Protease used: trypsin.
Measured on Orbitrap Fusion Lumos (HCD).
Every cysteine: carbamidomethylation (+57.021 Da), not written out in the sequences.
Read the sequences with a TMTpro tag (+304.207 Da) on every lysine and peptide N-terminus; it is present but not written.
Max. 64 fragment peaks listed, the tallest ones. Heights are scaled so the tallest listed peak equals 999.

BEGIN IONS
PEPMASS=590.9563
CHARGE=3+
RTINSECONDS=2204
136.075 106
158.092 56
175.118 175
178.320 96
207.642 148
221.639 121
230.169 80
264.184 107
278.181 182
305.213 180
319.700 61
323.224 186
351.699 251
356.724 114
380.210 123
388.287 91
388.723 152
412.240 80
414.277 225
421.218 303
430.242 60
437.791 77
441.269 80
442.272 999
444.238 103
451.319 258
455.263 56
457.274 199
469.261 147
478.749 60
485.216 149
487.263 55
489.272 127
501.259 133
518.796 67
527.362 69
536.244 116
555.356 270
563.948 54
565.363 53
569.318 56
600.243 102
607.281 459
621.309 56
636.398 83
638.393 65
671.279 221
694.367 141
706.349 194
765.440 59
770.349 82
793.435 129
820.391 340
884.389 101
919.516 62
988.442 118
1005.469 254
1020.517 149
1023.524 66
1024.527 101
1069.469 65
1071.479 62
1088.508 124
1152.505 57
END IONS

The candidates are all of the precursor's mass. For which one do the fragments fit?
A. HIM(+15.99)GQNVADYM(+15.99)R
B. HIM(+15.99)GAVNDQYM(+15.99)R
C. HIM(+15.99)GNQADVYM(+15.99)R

Answer: A, HIM(+15.99)GQNVADYM(+15.99)R. The b and y ion matches total 15 for A, 9 for B and 11 for C.

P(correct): 99%
Assignments: {"immonium Y": 136.075, "y1-NH3": 158.092, "y1": 175.118, "b1²⁺": 221.639, "b2²⁺": 278.181, "cleaved tag": 305.213, "b3²⁺": 351.699, "b4²⁺": 380.210, "a1": 414.277, "y3-CH4SO": 421.218, "b1": 442.272, "b5²⁺": 444.238, "y3": 485.216, "b6²⁺": 501.259, "a2": 527.362, "y4-CH4SO": 536.244, "b2": 555.356, "y4": 600.243, "y5-CH4SO": 607.281, "b3-CH4SO": 638.393, "y5": 671.279, "y6-CH4SO": 706.349, "y6": 770.349, "y7-CH4SO": 820.391, "y7": 884.389, "y9-CH4SO": 1005.469, "y9": 1069.469, "y10-CH4SO": 1152.505}